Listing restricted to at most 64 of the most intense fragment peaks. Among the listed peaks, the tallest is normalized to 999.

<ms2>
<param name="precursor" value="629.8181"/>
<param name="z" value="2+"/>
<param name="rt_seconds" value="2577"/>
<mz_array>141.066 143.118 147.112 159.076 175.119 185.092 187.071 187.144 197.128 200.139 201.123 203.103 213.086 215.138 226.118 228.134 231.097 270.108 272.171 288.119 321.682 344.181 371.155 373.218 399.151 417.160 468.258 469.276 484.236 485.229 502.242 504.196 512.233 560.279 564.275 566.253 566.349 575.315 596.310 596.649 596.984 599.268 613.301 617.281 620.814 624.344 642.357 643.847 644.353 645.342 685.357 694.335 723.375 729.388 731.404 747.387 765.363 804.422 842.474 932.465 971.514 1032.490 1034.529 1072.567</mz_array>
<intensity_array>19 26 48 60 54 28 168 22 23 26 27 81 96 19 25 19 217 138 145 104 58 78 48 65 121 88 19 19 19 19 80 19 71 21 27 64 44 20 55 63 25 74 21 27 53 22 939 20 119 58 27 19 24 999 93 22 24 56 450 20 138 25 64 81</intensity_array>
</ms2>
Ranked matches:
* GETELSPTATPR (high)
PTMs: none | Mass error: +1.2 ppm | Bond coverage: 8 of 11 | From protein: NFATC2-interacting protein (NFATC2IP, Q8NCF5) | Location: 309-320 | Neutral mass: 1257.622 Da
Fragment matches: y1 +R = 175.119, y2 +P = 272.171, y3 +T = 373.218, y6 +PTA = 642.357, y6^2+ = 321.682, y7 +S = 729.388, y8 +L = 842.474, y9 +E = 971.514, y10 +T = 1072.567, b2 +GE = 187.071, b3 +T = 288.119, b4 +E = 417.160, b6 +LS = 617.281, y6-18 = 624.344, b3-18 = 270.108, b4-18 = 399.151, b5-18 = 512.233, b6-18 = 599.268, a2 = 159.076, parent-18^2+ = 620.814, int. SP = 185.092, int. LS = 201.123, int. ET-28 = 203.103, int. ET-18 = 213.086, int. ET = 231.097, int. TEL = 344.181

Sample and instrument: The material is from Homo sapiens. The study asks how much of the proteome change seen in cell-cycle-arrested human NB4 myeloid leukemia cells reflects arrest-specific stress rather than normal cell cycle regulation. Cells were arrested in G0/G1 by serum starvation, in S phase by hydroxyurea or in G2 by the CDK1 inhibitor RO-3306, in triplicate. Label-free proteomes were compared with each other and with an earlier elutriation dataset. Conditions of this sample: strain: NB4; material: cells; medium: RPMI-1640; method: label-free nanoLC-MS/MS, Q Exactive, Top10 HCD. The fragments were produced by HCD.